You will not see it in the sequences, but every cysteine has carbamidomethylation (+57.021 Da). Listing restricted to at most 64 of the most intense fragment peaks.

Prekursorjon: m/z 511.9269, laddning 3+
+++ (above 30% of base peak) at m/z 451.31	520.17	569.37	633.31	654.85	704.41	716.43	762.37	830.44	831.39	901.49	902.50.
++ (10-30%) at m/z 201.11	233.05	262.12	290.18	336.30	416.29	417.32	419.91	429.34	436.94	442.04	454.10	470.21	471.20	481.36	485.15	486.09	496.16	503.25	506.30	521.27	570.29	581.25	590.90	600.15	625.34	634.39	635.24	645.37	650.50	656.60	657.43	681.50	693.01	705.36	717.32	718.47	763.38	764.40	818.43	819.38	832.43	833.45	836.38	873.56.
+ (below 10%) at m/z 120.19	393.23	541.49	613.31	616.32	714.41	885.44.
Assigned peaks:
120.19  immonium F
290.18  y2
451.31  b8++
470.21  b4
520.17  y4
521.27  y4 13C
569.37  b5
570.29  b5 13C
616.32  y5-NH3
633.31  y5
634.39  y5 13C
704.41  y6
716.43  b6
818.43  y7
830.44  b7
901.49  b8
Proposed peptide: IRAEVFNALDDDR, 99%
PTMs: none | Calculated monoisotopic mass: 1532.7583 Da | Share of listed intensity explained: 40% | Neutral mass: 1532.759 Da

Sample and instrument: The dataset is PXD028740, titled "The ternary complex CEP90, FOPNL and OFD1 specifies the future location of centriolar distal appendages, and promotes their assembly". Biological source: Homo sapiens. Sample details: strain: HEK293 Flp-In T-REx; material: centrosome-nucleus complexes; extract: streptavidin pull-down (BioID). Cleavage enzyme: trypsin. Instrument: Orbitrap Fusion (fragmentation by CID). Fragment m/z values are accurate only to about 0.5.